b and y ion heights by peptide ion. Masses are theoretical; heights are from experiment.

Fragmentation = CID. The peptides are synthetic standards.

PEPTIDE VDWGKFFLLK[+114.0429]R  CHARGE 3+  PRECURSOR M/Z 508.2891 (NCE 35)
175.119 3 y(1)
215.103 16 b(2)
265.674 6 y(3)++
293.653 1 b(5)++
322.216 7 y(4)++
395.750 2 y(5)++
401.182 2 b(3)
417.257 23 y(2)
440.721 4 b(7)++
458.203 1 b(4)
469.285 2 y(6)++
497.263 8 b(8)++
530.341 27 y(3)
533.332 2 y(7)++
553.805 4 b(9)++
561.843 25 y(8)++
586.298 1 b(5)
643.425 9 y(4)
654.882 100 y(9)++
674.874 5 b(10)++
712.396 26 y(10)++
733.367 3 b(6)
880.435 6 b(7)
993.519 4 b(8)

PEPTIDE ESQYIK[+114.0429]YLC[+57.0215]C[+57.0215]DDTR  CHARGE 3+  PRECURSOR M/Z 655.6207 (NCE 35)
276.167 10 y(2)
333.629 2 y(5)++
345.140 1 b(3)
391.194 3 y(3)
413.645 13 y(6)++
470.187 13 y(7)++
506.221 5 y(4)
508.204 2 b(4)
551.718 42 y(8)++
570.290 2 b(8)++
621.288 5 b(5)
666.251 15 y(5)
672.787 100 y(9)++
729.329 50 y(10)++
810.861 23 y(11)++
826.282 38 y(6)
845.348 13 b(12)++
863.426 2 b(6)
874.890 8 y(12)++
939.366 7 y(7)
1026.489 1 b(7)
1102.429 3 y(8)

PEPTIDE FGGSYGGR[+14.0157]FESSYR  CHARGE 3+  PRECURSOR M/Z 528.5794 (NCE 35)
205.097 17 b(2)
262.119 5 b(3)
321.148 3 y(5)++
349.151 7 b(4)
398.690 2 b(8)++
425.214 1 y(3)
472.225 2 b(9)++
479.741 1 y(7)++
508.251 12 y(8)++
512.246 15 y(4)
536.762 68 y(9)++
569.235 2 b(6)
580.262 1 b(11)++
618.294 86 y(10)++
626.257 2 b(7)
641.289 3 y(5)
661.810 19 y(11)++
690.321 100 y(12)++
718.831 82 y(13)++
788.357 2 y(6)
796.374 1 b(8)

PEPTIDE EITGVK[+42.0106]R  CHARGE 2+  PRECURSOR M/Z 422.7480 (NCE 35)
175.119 15 y(1)
243.134 14 b(2)
251.161 2 y(4)++
301.685 88 y(5)++
344.182 4 b(3)
345.224 100 y(2)
401.203 2 b(4)
444.293 11 y(3)
500.271 2 b(5)
501.314 46 y(4)
602.362 50 y(5)
670.377 2 b(6)

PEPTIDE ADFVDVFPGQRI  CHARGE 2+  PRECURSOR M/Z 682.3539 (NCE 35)
288.203 4 y(2)
416.262 2 y(3)
433.208 3 b(4)
473.283 4 y(4)
548.235 11 b(5)
570.336 100 y(5)
589.322 1 y(10)++
616.807 15 b(11)++
647.304 33 b(6)
717.404 60 y(6)
794.372 56 b(7)
816.473 12 y(7)
891.425 2 b(8)
931.500 11 y(8)
1076.505 3 b(10)

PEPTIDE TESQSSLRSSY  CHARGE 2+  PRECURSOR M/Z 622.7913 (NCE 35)
182.081 6 y(1)
231.098 43 b(2)
269.113 11 y(2)
318.130 8 b(3)
356.145 14 y(3)
356.685 3 y(6)++
400.201 1 y(7)++
445.222 5 b(8)++
446.188 13 b(4)
464.230 2 y(8)++
488.738 6 b(9)++
507.746 39 y(9)++
512.246 56 y(4)
532.254 49 b(10)++
533.220 19 b(5)
572.267 5 y(10)++
712.362 43 y(6)
733.336 8 b(7)
799.394 71 y(7)
889.437 52 b(8)
927.453 19 y(8)
976.469 22 b(9)
1014.485 100 y(9)
1063.501 21 b(10)

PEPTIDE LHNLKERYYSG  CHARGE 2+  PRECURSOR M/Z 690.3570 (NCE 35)
251.150 47 b(2)
326.135 1 y(3)
365.193 24 b(3)
446.262 4 b(7)++
451.722 4 y(7)++
478.277 18 b(4)
489.198 3 y(4)
527.793 12 b(8)++
565.285 26 y(9)++
606.372 7 b(5)
609.325 88 b(9)++
633.815 60 y(10)++
645.299 32 y(5)
652.841 46 b(10)++
735.415 8 b(6)
774.342 40 y(6)
891.516 10 b(7)
902.437 53 y(7)
1015.521 31 y(8)
1054.579 17 b(8)
1129.564 100 y(9)
1217.643 1 b(9)

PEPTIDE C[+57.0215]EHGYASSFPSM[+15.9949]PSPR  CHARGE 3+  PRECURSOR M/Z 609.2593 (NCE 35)
175.119 1 y(1)
228.632 2 y(4)++
272.172 3 y(2)
302.150 2 y(5)++
345.666 1 y(6)++
359.204 2 y(3)
359.634 1 b(6)++
394.192 85 y(7)++
403.150 5 b(7)++
427.139 2 b(3)
446.666 3 b(8)++
456.257 54 y(4)
467.726 16 y(8)++
484.161 3 b(4)
511.242 56 y(9)++
520.201 43 b(9)++
554.758 5 y(10)++
568.727 9 b(10)++
590.277 11 y(11)++
603.292 12 y(5)
647.224 2 b(5)
671.808 2 y(12)++
685.761 29 b(12)++
690.324 12 y(6)
700.319 5 y(13)++
718.261 5 b(6)
734.287 2 b(13)++
768.849 3 y(14)++
777.803 20 b(14)++
787.377 100 y(7)
805.293 5 b(7)
826.329 2 b(15)++
833.370 1 y(15)++
892.325 14 b(8)
934.445 8 y(8)
1021.477 10 y(9)
1039.394 44 b(9)

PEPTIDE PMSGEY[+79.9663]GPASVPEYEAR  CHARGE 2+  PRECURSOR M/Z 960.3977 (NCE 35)
373.154 2 b(4)
375.199 2 y(3)
502.197 4 b(5)
538.262 5 y(4)
667.305 2 y(5)
745.226 8 b(6)
764.357 100 y(6)
802.248 2 b(7)
846.351 7 y(15)++
863.426 14 y(7)
911.871 14 y(16)++
950.458 9 y(8)
970.338 6 b(9)
1021.495 2 y(9)
1057.370 4 b(10)
1118.548 9 y(10)
1156.438 15 b(11)
1175.569 13 y(11)
1382.533 2 b(13)
1418.599 6 y(12)
1604.663 3 y(14)
1674.639 2 b(15)
1691.695 2 y(15)
1745.676 2 b(16)

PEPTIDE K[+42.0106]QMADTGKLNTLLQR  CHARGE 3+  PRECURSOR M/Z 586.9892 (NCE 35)
175.119 6 y(1)
303.178 31 y(2)
315.700 4 y(5)++
359.165 2 b(6)++
372.722 11 y(6)++
387.676 3 b(7)++
416.262 72 y(3)
429.264 17 y(7)++
430.212 1 b(3)
451.724 46 b(8)++
493.311 5 y(8)++
501.249 2 b(4)
508.266 100 b(9)++
529.346 54 y(4)
565.287 29 b(10)++
572.346 3 y(10)++
615.811 25 b(11)++
616.276 28 b(5)
630.393 27 y(5)
665.378 5 y(12)++
672.353 65 b(12)++
717.324 1 b(6)
728.895 29 b(13)++
730.898 4 y(13)++
744.436 56 y(6)
774.345 6 b(7)
792.924 73 b(14)++
794.927 3 y(14)++
857.520 22 y(7)
902.440 32 b(8)
985.615 2 y(8)
1015.524 15 b(9)
1129.567 5 b(10)
1329.749 1 y(12)

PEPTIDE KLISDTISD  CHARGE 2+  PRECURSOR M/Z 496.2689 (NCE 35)
221.077 58 y(2)
221.655 3 b(4)++
242.186 4 b(2)
334.161 4 y(3)
355.270 29 b(3)
386.234 3 b(7)++
429.750 20 b(8)++
435.209 6 y(4)
442.302 6 b(4)
550.235 4 y(5)
557.329 9 b(5)
637.268 27 y(6)
658.377 7 b(6)
750.352 5 y(7)
771.461 100 b(7)
858.493 40 b(8)

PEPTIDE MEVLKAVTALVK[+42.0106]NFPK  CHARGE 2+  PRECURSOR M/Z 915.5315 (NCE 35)
261.090 8 b(2)
360.159 24 b(3)
391.234 4 y(3)
436.749 12 b(8)++
472.268 5 b(9)++
473.243 11 b(4)
479.790 34 y(8)++
505.277 12 y(4)
530.313 5 y(9)++
578.344 5 b(11)++
579.848 1 y(10)++
601.338 13 b(5)
615.366 7 y(11)++
663.397 1 b(12)++
672.375 40 b(6)
675.382 24 y(5)
679.414 8 y(12)++
720.418 6 b(13)++
735.956 8 y(13)++
771.443 52 b(7)
774.451 32 y(6)
785.490 20 y(14)++
793.952 22 b(14)++
842.479 12 b(15)++
850.011 18 y(15)++
872.491 46 b(8)
887.535 79 y(7)
943.528 15 b(9)
958.572 43 y(8)
1056.612 31 b(10)
1059.620 87 y(9)
1155.681 31 b(11)
1158.688 61 y(10)
1229.725 100 y(11)
1325.786 24 b(12)
1357.820 19 y(12)
1439.829 15 b(13)
1470.904 15 y(13)
1569.973 8 y(14)
1586.897 45 b(14)
1683.950 10 b(15)